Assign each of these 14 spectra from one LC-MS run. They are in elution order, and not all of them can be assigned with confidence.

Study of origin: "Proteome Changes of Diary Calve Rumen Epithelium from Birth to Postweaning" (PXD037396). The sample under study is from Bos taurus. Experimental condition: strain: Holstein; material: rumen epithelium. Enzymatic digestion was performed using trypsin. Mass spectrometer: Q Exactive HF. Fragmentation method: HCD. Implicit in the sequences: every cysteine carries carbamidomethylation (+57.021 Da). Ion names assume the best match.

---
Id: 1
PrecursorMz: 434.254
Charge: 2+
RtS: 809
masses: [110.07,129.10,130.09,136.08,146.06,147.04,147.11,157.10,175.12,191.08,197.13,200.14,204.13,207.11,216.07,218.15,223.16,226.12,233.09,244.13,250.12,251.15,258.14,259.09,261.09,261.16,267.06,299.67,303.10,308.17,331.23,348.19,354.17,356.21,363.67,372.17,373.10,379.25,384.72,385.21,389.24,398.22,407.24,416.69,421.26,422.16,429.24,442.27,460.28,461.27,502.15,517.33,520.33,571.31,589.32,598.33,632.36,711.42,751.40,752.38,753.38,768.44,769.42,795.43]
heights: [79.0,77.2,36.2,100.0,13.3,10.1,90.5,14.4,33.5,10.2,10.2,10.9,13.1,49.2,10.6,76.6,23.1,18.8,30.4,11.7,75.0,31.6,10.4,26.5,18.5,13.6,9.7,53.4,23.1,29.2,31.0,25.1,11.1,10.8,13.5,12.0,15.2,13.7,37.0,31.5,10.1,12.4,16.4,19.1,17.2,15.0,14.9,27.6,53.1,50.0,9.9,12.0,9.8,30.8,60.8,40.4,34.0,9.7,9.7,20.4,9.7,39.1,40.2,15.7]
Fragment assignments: imm H = 110.07, a2 = 129.10, y1-17 = 130.09, y1 = 147.11, b2 = 157.10, y2-17 = 244.13, y2 = 261.16, y5^2 = 299.67, int. GLH = 308.17, y3 = 348.19, y6^2 = 356.21, a4 = 379.25, y7^2 = 384.72, b4 = 407.24, int. GLHL = 421.26, y4 = 461.27, y5 = 598.33, y6 = 711.42, y7-17 = 751.40, y7 = 768.44
What it could be:
1. VGLHLSNK (prob. 99%)
Cleavage: one end was not made by the enzyme

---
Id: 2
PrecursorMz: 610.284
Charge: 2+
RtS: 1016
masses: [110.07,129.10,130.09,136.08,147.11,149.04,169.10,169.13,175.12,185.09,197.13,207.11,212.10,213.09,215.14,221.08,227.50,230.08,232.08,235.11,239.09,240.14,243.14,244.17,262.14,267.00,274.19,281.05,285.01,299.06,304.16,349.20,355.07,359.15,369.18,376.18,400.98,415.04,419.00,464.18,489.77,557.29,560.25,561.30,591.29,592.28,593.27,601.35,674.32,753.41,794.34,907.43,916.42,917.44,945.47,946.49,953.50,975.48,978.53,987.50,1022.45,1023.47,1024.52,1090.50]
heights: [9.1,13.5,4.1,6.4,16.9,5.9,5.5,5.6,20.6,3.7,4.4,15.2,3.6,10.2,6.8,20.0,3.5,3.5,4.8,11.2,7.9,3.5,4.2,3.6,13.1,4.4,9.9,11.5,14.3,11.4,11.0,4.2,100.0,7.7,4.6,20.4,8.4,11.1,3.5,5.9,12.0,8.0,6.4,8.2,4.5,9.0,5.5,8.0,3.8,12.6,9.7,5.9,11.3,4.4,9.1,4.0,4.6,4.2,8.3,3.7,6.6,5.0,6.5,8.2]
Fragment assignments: y1-18 = 129.10, y1-17 = 130.09, y1 = 147.11, a2 = 169.13, b2 = 197.13, y9^2 = 560.25, y6 = 794.34, y8 = 1022.45
What it could be:
1. VPDITECQEK at M+1 (prob. 85%)

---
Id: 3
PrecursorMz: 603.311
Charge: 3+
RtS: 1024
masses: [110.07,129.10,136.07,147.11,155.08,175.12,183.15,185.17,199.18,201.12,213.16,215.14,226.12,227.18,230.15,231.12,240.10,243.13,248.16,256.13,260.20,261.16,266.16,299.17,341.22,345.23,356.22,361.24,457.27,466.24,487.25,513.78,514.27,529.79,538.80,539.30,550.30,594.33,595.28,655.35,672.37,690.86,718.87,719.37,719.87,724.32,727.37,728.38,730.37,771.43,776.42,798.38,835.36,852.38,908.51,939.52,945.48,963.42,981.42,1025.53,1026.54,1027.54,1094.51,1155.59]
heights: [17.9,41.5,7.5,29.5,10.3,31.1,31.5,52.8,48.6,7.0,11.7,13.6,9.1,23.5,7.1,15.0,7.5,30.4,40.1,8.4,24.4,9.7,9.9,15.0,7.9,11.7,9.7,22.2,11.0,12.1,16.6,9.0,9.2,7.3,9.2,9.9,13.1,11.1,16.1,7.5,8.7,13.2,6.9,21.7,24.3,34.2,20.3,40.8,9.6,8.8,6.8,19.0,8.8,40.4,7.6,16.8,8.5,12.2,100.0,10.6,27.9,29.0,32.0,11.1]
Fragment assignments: imm H = 110.07, y1-18 = 129.10, y1 = 147.11, a2 = 185.17, b2 = 213.16, y2 = 261.16, y5-18^2 = 299.17, y4 = 487.25, y6-17 = 655.35, y6 = 672.37, y7 = 771.43, y15^2 = 798.38, y8 = 908.51
What it could be:
1. LVDGDTEGLHVGKPENK (prob. 90%)
Cleavage: one end was not made by the enzyme

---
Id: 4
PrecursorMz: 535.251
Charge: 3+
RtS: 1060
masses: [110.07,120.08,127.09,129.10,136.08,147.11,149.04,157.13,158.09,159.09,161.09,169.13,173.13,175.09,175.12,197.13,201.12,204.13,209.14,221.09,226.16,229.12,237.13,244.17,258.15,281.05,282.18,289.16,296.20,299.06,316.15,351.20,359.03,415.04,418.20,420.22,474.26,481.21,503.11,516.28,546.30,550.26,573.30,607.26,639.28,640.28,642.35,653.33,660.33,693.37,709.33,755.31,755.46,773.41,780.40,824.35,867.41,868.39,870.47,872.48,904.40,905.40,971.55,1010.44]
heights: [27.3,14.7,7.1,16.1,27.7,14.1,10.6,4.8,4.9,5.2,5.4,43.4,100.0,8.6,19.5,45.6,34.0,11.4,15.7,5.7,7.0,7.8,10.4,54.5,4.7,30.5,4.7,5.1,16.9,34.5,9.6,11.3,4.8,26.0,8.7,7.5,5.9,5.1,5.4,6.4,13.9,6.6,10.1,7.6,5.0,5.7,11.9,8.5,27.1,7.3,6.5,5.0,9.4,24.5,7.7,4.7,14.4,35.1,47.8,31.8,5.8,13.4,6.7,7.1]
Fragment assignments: imm H = 110.07, imm F = 120.08, y1-17 = 158.09, y1 = 175.12, a2 = 209.14, b2 = 237.13, y2 = 289.16, y3 = 418.20, b4 = 481.21, y4 = 546.30, y5 = 693.37, b6 = 709.33, y6 = 780.40, b7 = 824.35, y8 = 1010.44
What it could be:
1. HVEDLDDSFKENR (prob. 99%)
Cleavage: one end was not made by the enzyme

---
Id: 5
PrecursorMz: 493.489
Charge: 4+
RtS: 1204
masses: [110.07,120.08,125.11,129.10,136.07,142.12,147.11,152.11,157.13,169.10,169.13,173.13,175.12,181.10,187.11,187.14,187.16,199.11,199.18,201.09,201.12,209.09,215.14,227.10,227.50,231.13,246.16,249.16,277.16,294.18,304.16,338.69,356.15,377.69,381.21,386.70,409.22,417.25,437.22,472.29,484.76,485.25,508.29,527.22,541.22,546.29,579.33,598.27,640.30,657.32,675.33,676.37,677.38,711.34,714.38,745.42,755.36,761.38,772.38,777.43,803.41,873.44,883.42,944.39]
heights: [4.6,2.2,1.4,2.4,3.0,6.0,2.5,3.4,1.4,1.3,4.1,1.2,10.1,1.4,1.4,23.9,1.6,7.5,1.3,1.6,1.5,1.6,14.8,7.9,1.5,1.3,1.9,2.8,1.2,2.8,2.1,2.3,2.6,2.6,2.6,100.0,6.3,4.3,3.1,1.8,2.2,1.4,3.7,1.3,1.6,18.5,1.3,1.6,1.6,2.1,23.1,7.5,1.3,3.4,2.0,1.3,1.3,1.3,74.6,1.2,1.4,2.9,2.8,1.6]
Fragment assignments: imm H = 110.07, imm Y = 136.07, y1 = 175.12, y2 = 246.16, y6^2 = 338.69, y3 = 409.22, y4 = 508.29, b9^2 = 541.22, y5 = 579.33, y6 = 676.37, y7 = 777.43, b8 = 944.39
What it could be:
1. KHN(+0.98)NCMASHLTPAVYAR (prob. 45%)
2. KHNN(+0.98)CMASHLTPAVYAR (prob. 35%)
Too few site-determining ions to place the modification firmly.

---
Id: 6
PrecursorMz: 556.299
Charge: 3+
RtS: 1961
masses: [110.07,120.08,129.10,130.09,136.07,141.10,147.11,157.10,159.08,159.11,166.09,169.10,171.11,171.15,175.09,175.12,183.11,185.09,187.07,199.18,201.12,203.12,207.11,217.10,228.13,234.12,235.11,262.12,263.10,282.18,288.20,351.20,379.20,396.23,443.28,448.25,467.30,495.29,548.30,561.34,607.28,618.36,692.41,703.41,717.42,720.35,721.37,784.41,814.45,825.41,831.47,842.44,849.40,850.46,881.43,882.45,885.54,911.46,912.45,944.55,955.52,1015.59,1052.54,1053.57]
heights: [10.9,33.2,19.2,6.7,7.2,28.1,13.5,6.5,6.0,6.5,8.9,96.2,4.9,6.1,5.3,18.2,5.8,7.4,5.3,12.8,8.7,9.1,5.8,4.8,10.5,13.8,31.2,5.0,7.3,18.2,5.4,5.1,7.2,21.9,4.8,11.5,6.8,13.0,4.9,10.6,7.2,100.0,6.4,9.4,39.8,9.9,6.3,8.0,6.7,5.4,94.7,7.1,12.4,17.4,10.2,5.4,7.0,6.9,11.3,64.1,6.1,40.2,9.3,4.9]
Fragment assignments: imm H = 110.07, y1-18 = 129.10, y1-17 = 130.09, y1 = 147.11, a2 = 199.18, y12^2 = 720.35, b7-17 = 825.41, b7 = 842.44, y8 = 955.52, y9 = 1052.54
What it could be:
1. LLQMQPMQHGEIIK at M+1 (prob. 50%)

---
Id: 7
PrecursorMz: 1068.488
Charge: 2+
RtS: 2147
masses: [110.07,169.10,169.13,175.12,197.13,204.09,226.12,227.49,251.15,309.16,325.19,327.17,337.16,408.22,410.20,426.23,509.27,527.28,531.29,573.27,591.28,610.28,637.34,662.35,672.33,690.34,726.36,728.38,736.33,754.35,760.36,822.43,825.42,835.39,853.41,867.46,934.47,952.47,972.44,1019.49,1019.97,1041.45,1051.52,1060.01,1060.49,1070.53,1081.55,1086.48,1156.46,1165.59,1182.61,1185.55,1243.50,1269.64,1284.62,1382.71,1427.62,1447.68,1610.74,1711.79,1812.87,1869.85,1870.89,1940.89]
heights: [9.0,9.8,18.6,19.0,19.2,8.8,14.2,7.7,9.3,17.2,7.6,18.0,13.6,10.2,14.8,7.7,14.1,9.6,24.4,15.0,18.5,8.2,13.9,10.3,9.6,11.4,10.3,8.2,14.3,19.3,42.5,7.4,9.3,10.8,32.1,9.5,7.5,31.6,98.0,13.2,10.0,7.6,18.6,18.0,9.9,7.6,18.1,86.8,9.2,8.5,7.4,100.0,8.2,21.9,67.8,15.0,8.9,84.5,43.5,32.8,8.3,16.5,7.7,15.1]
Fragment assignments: imm H = 110.07, b3 = 337.16, b5 = 610.28, y5 = 637.34, b7 = 822.43, y8 = 1041.45, y9 = 1156.46, y10 = 1243.50, y12 = 1427.62
What it could be:
1. QAHLCVLASN(+0.98)CDEPMYVK (prob. 40%)

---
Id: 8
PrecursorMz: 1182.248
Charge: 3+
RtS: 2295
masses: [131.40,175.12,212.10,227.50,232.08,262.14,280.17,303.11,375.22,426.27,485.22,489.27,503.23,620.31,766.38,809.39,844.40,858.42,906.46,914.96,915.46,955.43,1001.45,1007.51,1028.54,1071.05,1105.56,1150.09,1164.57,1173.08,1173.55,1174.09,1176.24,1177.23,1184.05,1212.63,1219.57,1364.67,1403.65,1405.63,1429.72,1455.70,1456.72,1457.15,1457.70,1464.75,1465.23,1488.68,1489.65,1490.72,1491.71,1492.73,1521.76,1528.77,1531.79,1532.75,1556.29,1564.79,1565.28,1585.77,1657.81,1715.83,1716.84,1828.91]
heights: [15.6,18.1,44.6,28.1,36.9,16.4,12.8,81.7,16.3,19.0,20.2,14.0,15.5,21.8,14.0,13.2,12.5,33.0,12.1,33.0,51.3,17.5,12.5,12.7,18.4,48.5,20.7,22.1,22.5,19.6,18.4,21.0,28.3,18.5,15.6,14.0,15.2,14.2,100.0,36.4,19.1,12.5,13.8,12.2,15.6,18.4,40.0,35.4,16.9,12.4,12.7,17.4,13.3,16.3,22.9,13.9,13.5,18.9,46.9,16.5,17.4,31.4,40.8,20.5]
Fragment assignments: int. PN = 212.10, b2 = 232.08, y2 = 262.14, b3 = 303.11, y3 = 375.22, int. PSIK = 426.27, b5-18 = 485.22, y4 = 489.27, b5 = 503.23, y5 = 620.31, y14^2 = 766.38, b16^2 = 858.42, y17-17^2 = 906.46, y17^2 = 914.96, y17^2 isotope = 915.46, y19^2 = 1028.54, b20^2 = 1071.05, y21-18^2 = 1105.56, precursor-17^3 = 1176.24, b11 = 1219.57, y25^2 = 1364.67, y13 = 1403.65, y27-18^2 = 1455.70, b14 = 1488.68, y29-17^2 = 1556.29, y29^2 = 1564.79, y29^2 isotope = 1565.28, b16 = 1715.83, b16 isotope = 1716.84, y17 = 1828.91
What it could be:
1. ACALSIAESCRPGDKVPSIKPNAGEESVMNLDK at M+1 (prob. 90%)

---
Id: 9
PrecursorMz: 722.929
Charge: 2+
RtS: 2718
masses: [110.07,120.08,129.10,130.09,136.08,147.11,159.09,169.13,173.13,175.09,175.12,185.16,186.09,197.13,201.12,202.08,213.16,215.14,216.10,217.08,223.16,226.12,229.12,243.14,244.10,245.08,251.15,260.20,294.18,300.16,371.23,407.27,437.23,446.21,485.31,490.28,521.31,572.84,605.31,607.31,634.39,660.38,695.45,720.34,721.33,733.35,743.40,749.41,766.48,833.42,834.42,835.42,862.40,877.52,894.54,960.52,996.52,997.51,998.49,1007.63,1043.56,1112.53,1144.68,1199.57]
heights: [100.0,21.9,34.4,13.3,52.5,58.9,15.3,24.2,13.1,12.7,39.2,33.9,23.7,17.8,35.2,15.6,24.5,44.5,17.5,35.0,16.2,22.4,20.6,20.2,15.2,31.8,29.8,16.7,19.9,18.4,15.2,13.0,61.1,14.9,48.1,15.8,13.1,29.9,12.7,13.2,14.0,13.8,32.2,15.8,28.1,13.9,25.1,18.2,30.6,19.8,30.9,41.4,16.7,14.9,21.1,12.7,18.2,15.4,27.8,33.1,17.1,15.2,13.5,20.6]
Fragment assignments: imm H = 110.07, y1-18 = 129.10, y1-17 = 130.09, y1 = 147.11, imm W = 159.09, int. PAG = 226.12, y2 = 260.20, y4-17 = 371.23, b3 = 437.23, y5 = 485.31, y11^2 = 572.84, y7 = 695.45, b6 = 749.41, y8 = 766.48, y9-17 = 877.52, y9 = 894.54, y10 = 1007.63, y11 = 1144.68
What it could be:
1. LWHLQAPLPAGIK at M+1 (prob. 99%)

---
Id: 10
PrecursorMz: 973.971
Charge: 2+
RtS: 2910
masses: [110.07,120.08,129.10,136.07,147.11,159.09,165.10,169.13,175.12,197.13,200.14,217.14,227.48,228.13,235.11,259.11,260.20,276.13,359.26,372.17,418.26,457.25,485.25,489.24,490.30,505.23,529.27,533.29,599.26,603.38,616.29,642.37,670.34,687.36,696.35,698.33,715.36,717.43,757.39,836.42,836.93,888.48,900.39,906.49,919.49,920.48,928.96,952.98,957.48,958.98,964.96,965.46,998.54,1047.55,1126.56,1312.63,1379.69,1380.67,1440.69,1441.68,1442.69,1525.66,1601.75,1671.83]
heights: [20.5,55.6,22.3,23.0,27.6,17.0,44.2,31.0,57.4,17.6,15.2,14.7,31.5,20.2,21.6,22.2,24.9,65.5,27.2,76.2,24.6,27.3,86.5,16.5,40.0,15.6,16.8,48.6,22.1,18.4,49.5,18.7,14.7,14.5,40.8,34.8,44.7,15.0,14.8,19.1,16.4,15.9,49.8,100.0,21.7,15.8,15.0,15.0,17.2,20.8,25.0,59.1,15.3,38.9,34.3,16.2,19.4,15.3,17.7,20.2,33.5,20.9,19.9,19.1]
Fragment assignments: imm F = 120.08, y1-18 = 129.10, imm Y = 136.07, y1 = 147.11, imm W = 159.09, b2-17 = 259.11, y2 = 260.20, b2 = 276.13, y4 = 418.26, int. PIYN(+0.98) = 489.24, y5 = 533.29, y6 = 696.35, y16^2 = 836.42, y8-18 = 888.48, y8 = 906.49, precursor-18^2 = 964.96, precursor-17^2 = 965.46, y10 = 1126.56, y16 = 1671.83
What it could be:
1. FQAGSGSWGYPIYN(+0.98)GTLK (prob. 90%)

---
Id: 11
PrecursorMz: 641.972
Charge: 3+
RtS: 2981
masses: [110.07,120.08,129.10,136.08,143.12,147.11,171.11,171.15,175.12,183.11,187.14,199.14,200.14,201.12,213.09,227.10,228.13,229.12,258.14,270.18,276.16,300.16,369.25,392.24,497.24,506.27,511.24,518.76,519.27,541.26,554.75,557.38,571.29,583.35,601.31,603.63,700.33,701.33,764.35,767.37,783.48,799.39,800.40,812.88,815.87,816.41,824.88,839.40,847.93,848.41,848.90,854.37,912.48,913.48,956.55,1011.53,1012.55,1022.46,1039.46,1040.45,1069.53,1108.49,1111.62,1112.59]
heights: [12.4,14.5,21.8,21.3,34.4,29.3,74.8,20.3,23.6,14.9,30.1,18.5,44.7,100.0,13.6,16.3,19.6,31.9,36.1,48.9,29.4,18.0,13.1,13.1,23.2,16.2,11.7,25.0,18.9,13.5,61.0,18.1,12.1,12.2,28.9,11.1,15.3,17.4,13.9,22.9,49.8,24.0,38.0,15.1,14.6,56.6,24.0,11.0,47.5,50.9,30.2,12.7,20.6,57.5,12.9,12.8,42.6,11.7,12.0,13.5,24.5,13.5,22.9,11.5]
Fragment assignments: y1-18 = 129.10, y1 = 147.11, a2 = 201.12, b2 = 229.12, y2-18 = 258.14, y2 = 276.16, b3 = 300.16, y4 = 519.27, int. PAEKD = 541.26, y16^3 = 603.63, b14^2 = 767.37, y7-17 = 799.39, y14^2 = 812.88, b15-18^2 = 815.87, y7 = 816.41, b15^2 = 824.88, y15-18^2 = 839.40, y15^2 = 848.41, b10 = 1108.49
What it could be:
1. DLAIQLGMLDPAEKDEK plus a calcium ion in place of two protons (+37.947 Da), site not determined (prob. 40%)

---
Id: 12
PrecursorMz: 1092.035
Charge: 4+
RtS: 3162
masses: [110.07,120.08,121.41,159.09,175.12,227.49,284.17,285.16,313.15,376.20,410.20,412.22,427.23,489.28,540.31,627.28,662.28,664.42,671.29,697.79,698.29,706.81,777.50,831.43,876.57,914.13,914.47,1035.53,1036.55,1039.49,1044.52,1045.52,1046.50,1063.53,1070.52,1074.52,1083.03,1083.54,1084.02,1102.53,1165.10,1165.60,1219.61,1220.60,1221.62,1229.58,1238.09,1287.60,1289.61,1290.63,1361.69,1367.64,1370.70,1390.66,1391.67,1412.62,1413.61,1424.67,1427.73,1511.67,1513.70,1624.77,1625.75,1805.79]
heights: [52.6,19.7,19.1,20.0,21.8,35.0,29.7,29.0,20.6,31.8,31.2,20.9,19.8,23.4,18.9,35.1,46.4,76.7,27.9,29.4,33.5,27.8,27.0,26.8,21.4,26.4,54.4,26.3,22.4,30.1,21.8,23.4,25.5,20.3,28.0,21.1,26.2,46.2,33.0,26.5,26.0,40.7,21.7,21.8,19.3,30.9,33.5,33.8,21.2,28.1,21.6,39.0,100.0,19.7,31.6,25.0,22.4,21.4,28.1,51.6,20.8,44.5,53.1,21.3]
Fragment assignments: imm H = 110.07, imm F = 120.08, y2 = 284.17, int. PTN = 313.15, int. PTNV = 412.22, b11-18^2 = 662.28, y6 = 664.42, b11^2 = 671.29, b12-18^2 = 697.79, b12-17^2 = 698.29, b12^2 = 706.81, y7 = 777.50, y8 = 876.57, y25^3 = 914.47, y19^2 = 1063.53, b19-18^2 = 1083.03, y20-17^2 = 1083.54, y21^2 = 1165.60, b12 = 1412.62, y26^2 = 1427.73, b13 = 1511.67, b14 = 1624.77
What it could be:
1. AYFQQHGCTFTAVIPTNVFGPHDN(+0.98)FSIEDGHVLPGLIHK (prob. 35%)
2. AYFQQHGCTFTAVIPTNVFGPHDNFSIEDGHVLPGLIHK at M+1 (prob. 30%)
3. AYFQQHGCTFTAVIPTN(+0.98)VFGPHDNFSIEDGHVLPGLIHK (prob. 10%)

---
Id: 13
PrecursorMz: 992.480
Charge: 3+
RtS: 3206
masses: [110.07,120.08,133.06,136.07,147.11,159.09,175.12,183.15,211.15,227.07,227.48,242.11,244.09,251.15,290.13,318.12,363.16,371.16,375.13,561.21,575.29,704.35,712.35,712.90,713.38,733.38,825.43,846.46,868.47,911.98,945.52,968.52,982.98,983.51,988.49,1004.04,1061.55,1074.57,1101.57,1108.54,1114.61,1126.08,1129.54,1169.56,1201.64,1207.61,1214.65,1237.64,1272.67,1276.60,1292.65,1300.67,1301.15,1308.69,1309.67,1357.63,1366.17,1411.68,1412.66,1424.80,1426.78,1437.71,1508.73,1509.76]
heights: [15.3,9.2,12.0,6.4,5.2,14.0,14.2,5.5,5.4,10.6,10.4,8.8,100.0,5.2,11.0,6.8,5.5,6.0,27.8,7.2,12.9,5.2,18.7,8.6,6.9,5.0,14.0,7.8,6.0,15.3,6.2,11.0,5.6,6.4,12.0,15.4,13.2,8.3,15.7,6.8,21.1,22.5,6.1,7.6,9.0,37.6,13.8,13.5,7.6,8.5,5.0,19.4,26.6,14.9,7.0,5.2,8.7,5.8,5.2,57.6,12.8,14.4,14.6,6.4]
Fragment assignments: imm H = 110.07, imm Y = 136.07, imm W = 159.09, y1 = 175.12, int. PI-28 = 183.15, int. PI = 211.15, b2-17 = 227.07, b2 = 244.09, int. LH = 251.15, int. MW-28 = 290.13, int. MW = 318.12, b3 = 375.13, b4 = 561.21, y6 = 575.29, y7 = 712.35, y13^2 = 712.90, y8 = 825.43, y16^2 = 868.47, y17^2 = 911.98, y18^2 = 968.52, y9 = 988.49, y19^2 = 1004.04, y20^2 = 1061.55, y10 = 1101.57, y21^2 = 1126.08, y22^2 = 1207.61, y11 = 1214.65, y24^2 = 1366.17, y13 = 1424.80
What it could be:
1. DQMWYEDALSSSHPIILYLHGNAGTR at M+1 (prob. 99%)

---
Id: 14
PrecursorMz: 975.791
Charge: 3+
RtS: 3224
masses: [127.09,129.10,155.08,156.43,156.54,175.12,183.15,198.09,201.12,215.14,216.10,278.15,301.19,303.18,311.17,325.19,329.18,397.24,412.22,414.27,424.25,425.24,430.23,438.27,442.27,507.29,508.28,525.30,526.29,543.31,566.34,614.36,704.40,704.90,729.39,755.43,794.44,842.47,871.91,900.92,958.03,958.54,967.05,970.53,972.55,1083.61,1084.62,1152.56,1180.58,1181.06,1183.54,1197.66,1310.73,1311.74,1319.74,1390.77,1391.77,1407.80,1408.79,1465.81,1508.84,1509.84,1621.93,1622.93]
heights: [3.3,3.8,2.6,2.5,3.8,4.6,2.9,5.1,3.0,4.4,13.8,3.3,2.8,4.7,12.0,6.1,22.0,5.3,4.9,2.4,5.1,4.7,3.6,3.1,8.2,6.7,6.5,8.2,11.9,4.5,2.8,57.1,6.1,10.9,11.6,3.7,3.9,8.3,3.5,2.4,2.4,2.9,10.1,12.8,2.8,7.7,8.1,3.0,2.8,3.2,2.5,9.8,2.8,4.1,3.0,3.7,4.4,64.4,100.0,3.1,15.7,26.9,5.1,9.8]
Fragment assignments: -
What it could be: no confident match